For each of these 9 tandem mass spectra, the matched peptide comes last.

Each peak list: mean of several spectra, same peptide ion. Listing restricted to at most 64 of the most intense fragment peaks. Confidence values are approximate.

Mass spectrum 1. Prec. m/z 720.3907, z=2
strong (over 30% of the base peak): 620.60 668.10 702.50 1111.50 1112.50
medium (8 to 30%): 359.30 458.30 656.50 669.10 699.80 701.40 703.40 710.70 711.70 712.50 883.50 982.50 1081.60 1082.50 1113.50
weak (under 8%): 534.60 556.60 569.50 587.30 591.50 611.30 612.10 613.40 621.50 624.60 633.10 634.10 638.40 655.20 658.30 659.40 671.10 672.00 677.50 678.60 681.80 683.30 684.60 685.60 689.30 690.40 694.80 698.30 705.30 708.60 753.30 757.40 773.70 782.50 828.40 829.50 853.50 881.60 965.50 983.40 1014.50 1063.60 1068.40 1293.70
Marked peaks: {"y3 +PDK": 359.30, "y4 +V": 458.30, "y5 +E": 587.30, "y7 +GI": 757.40, "y8 +A": 828.40, "y10 +GE": 1014.50, "y11 +P": 1111.50, "y12(2+) +K": 620.60, "b9": 853.50, "b10 +E": 982.50, "b11 +V": 1081.60, "b13 +PD": 1293.70, "b10-NH3": 965.50, "b11-H2O": 1063.60, "p-H2O(2+)": 711.70, "y8 iso1": 829.50, "b10 iso1": 983.40, "b11 iso1": 1082.50, "y11 iso1": 1112.50}
Top candidate: VTKPGEAGIEVPDK
Match probability: 99%
Modified residues: none; Cleavages seen: 9 of 13

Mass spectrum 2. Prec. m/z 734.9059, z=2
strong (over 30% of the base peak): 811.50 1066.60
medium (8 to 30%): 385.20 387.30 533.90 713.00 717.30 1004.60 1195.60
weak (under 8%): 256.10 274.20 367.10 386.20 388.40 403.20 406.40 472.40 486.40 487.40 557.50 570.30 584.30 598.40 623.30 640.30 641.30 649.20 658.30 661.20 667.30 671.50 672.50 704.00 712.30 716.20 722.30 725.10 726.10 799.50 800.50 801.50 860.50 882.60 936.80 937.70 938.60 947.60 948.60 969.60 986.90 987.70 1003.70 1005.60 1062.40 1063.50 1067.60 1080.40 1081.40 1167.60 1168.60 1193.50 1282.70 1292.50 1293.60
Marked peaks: {"y4": 472.40, "y7 +PLE": 811.50, "y8 +A": 882.60, "y9 +S": 969.60, "y10 +P": 1066.60, "y10(2+)": 533.90, "y11 +E": 1195.60, "y11(2+)": 598.40, "y12 +S": 1282.70, "b2 +WS": 274.20, "b3 +E": 403.20, "b6 +PSA": 658.30, "y5-NH3": 584.30, "b2-H2O": 256.10, "b3-H2O": 385.20, "b6-H2O": 640.30, "b3-H2O iso1": 386.20, "b6-H2O iso1": 641.30, "y10 iso1": 1067.60}
Top candidate: WSEPSAPLELVIK
Match probability: 99%
Modified residues: none; Cleavages seen: 7 of 12

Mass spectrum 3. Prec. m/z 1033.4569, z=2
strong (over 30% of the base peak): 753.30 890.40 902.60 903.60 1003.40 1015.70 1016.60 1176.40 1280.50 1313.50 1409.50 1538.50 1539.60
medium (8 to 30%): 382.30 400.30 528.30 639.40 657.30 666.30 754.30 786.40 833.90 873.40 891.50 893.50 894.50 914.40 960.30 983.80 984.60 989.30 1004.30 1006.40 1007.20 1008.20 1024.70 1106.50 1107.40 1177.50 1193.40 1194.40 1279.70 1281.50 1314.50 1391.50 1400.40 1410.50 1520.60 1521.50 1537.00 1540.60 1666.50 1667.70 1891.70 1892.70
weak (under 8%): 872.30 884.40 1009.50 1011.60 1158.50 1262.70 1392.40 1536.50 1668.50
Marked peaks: {"y6": 666.30, "y7 +S": 753.30, "y8 +H": 890.40, "y9 +I": 1003.40, "y10 +C": 1106.50, "y11 +S": 1193.40, "y12 +S": 1280.50, "y13 +E": 1409.50, "y14 +E": 1538.50, "y15 +K": 1666.50, "y15(2+)": 833.90, "y16(2+) +H": 902.60, "y17(2+) +Y": 983.80, "b3 +VYH": 400.30, "b4 +K": 528.30, "b5 +E": 657.30, "b6 +E": 786.40, "b7 +S": 873.40, "b8 +S": 960.30, "b10 +CI": 1176.40, "b11 +H": 1313.50, "b12 +S": 1400.40, "b17": 1891.70, "y8-H2O": 872.30, "y12-H2O": 1262.70, "y13-H2O": 1391.50, "y14-H2O": 1520.60, "y16-H2O(2+)": 893.50, "b3-H2O": 382.30, "b5-H2O": 639.40, "b10-H2O": 1158.50, "p-H2O(2+)": 1024.70, "y7 iso1": 754.30, "y8 iso1": 891.50, "y9 iso1": 1004.30, "y10 iso1": 1107.40, "b10 iso1": 1177.50, "y11 iso1": 1194.40, "y12 iso1": 1281.50, "b11 iso1": 1314.50, "y13 iso1": 1410.50, "y14-H2O iso1": 1521.50, "y14 iso1": 1539.60, "y15 iso1": 1667.70, "b17 iso1": 1892.70}
Top candidate: VYHKEESSCIHSSCTAER
Match probability: 99%
Modified residues: none; Cleavages seen: 13 of 17

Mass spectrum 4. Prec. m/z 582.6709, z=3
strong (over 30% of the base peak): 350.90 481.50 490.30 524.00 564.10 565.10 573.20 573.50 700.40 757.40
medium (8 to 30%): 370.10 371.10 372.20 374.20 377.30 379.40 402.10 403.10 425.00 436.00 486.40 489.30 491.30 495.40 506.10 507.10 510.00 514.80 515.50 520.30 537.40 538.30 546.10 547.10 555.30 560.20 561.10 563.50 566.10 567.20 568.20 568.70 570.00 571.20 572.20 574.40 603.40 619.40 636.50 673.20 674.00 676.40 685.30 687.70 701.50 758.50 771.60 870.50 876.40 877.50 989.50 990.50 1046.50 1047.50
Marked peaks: {"y3 +VCR": 377.30, "y4 +I": 490.30, "y5 +L": 603.40, "y6 +P": 700.40, "y6(2+)": 350.90, "y7 +G": 757.40, "y8 +I": 870.50, "y8(2+)": 436.00, "y11(2+) +SGL": 564.10, "b5": 619.40, "b8 +SGL": 876.40, "b9 +I": 989.50, "b9(2+)": 495.40, "b10 +G": 1046.50, "b10(2+)": 524.00, "b13(2+) +PLI": 685.30, "y4 iso1": 491.30, "y6 iso1": 701.50, "y7 iso1": 758.50, "b8 iso1": 877.50, "b9 iso1": 990.50, "b10 iso1": 1047.50}
Top candidate: VKDLYSGLIGPLIVCR
Match probability: 90%
Modified residues: none; Cleavages seen: 7 of 15

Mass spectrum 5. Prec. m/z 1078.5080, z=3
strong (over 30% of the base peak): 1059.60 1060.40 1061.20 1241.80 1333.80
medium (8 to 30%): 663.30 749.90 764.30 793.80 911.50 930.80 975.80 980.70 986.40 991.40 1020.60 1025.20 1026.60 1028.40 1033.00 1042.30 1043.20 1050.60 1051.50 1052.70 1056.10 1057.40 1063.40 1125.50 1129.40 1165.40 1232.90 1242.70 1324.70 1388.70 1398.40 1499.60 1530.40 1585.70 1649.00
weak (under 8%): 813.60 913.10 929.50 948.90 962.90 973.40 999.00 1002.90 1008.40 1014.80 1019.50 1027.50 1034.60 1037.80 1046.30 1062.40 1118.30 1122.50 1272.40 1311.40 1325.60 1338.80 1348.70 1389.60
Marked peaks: {"y5": 663.30, "y6 +T": 764.30, "y7 +F": 911.50, "y8 +D": 1026.60, "y9 +V": 1125.50, "y12(2+) +PEF": 749.90, "y13 +S": 1585.70, "y13(2+)": 793.80, "y19(2+)": 1129.40, "y21(2+) +PQ": 1241.80, "y23(2+) +PS": 1333.80, "y24(2+) +E": 1398.40, "b15": 1649.00, "b27(2+)": 1530.40, "y21-H2O(2+)": 1232.90, "b19-H2O(2+)": 1046.30, "y8 iso1": 1027.50}
Top candidate: Q[-17.0265]VVEEPSPQLPADQFSPEFVDFTSQC[+57.0215]LR
Match probability: 90%
Modified residues: cyclisation to pyroglutamate on Q1 and carbamidomethylation on C26; Cleavages seen: 12 of 27

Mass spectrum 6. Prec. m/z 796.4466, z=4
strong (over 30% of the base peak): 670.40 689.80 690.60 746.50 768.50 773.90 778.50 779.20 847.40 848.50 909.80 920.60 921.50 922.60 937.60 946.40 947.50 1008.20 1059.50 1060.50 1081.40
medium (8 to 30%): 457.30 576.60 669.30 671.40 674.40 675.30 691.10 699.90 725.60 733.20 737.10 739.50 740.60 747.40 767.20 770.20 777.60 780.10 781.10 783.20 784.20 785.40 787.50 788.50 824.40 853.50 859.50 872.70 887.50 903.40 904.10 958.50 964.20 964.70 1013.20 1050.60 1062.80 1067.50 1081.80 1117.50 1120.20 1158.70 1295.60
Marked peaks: {"y3 +YFK": 457.30, "y5 +YI": 733.20, "y6 +N": 847.40, "y7 +V": 946.40, "y8 +L": 1059.50, "y9 +V": 1158.70, "y18(2+)": 1067.50, "b7": 767.20, "b8 +G": 824.40, "b9 +L": 937.60, "b10 +I": 1050.60, "b11(2+) +T": 576.60, "b13(2+) +NL": 689.80, "b14(2+) +A": 725.60, "b16(2+) +KK": 853.50, "b17(2+) +T": 904.10, "b20(2+) +SMV": 1062.80, "b21(3+) +L": 746.50, "b25(3+)": 909.80, "y12(2+) or a7": 739.50, "b19(2+) or b27(3+)": 1013.20, "y6 iso1": 848.50, "y8 iso1": 1060.50}
Top candidate: Q[-17.0265]TQGKIQGLITNLAKKTSMVLVNYIYFK
Match probability: 99%
Modified residues: cyclisation to pyroglutamate on Q1; Cleavages seen: 15 of 27

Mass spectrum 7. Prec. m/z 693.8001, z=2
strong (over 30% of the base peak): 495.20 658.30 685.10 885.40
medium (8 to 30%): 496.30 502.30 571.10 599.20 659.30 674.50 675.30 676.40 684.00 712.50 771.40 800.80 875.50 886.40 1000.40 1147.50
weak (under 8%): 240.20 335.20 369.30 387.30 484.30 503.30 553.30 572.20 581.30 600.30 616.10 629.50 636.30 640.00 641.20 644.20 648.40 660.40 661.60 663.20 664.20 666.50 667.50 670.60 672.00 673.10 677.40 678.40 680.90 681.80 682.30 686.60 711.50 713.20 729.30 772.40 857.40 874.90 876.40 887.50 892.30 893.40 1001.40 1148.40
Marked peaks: {"y2 +C[+57.0215]R": 335.20, "y3 +C[+57.0215]": 495.20, "y4 +Y": 658.30, "y5 +L": 771.40, "y6 +N": 885.40, "y7 +D": 1000.40, "y8 +F": 1147.50, "b2 +Q[-17.0265]K": 240.20, "b3 +F": 387.30, "b4 +D": 502.30, "b6 +NL": 729.30, "b7 +Y": 892.30, "y4-NH3": 641.20, "b3-H2O": 369.30, "b4-H2O": 484.30, "b5-NH3": 599.20, "b6-NH3": 712.50, "b7-NH3": 875.50, "p-H2O(2+)": 685.10, "y3 iso1": 496.30, "b4 iso1": 503.30, "b5-NH3 iso1": 600.30, "y4 iso1": 659.30, "y5 iso1": 772.40, "b7-NH3 iso1": 876.40, "y6 iso1": 886.40, "b7 iso1": 893.40, "y7 iso1": 1001.40, "y8 iso1": 1148.40}
Top candidate: Q[-17.0265]KFDNLYC[+57.0215]C[+57.0215]R
Match probability: 99%
Modified residues: cyclisation to pyroglutamate on Q1, carbamidomethylation on C8 and carbamidomethylation on C9; Cleavages seen: 7 of 9

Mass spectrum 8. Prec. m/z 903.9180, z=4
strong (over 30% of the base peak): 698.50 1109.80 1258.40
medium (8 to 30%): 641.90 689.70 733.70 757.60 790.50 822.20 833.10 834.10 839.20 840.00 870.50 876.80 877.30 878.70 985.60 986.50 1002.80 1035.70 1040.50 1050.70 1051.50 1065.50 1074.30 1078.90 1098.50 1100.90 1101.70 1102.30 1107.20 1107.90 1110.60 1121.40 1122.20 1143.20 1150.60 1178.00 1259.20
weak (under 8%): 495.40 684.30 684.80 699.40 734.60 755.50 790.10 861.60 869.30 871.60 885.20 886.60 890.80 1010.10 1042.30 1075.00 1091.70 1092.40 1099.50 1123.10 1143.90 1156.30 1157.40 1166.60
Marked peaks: {"y4": 495.40, "y6 +FL": 755.50, "y7 +D": 870.50, "y8 +D": 985.60, "y9 +I": 1098.50, "y13(2+)": 757.60, "y14(2+) +E": 822.20, "y15(2+) +L": 878.70, "y18(2+) +EDF": 1074.30, "y19(2+) +A": 1109.80, "b12(2+)": 641.90, "b13(2+) +I": 698.50, "b19(2+)": 1050.70, "b21(2+) +GK": 1143.20, "b23(2+) +TE": 1258.40, "b27(3+)": 1002.80, "b28(3+) +L": 1040.50, "y7 iso1": 871.60, "y8 iso1": 986.50, "y9 iso1": 1099.50}
Top candidate: VAAHEAEEESDNIAEDFLEGKTEIDDFLNSFK
Match probability: 99%
Modified residues: none; Cleavages seen: 13 of 31

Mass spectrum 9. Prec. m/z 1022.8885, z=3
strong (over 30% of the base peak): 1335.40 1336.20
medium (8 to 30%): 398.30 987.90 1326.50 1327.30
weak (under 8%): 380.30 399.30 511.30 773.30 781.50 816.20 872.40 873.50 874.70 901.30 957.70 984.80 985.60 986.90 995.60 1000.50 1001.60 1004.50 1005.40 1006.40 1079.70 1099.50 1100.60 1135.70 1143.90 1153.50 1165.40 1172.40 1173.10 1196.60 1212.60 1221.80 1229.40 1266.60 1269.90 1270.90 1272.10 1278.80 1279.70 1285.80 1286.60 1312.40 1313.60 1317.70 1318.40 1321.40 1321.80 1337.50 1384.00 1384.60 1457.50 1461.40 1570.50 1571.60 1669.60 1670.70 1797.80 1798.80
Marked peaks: {"y4": 398.30, "y5 +L": 511.30, "b10": 1000.50, "b11 +V": 1099.50, "b12 +P": 1196.60, "b18(2+)": 957.70, "b24(2+)": 1278.80, "b25(2+) +L": 1335.40, "b25-H2O(2+) or b25-NH3(2+)": 1326.50, "y4 iso1": 399.30, "b10 iso1": 1001.60, "b11 iso1": 1100.60}
Top candidate: VKPGYLGTAIVPYDVQVIDEQGNVLPPGK
Match probability: 90%
Modified residues: none; Cleavages seen: 6 of 28

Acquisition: Sample from Rattus norvegicus. The data were collected using CID fragmentation. The fragment scans are low resolution (about ±0.5 m/z).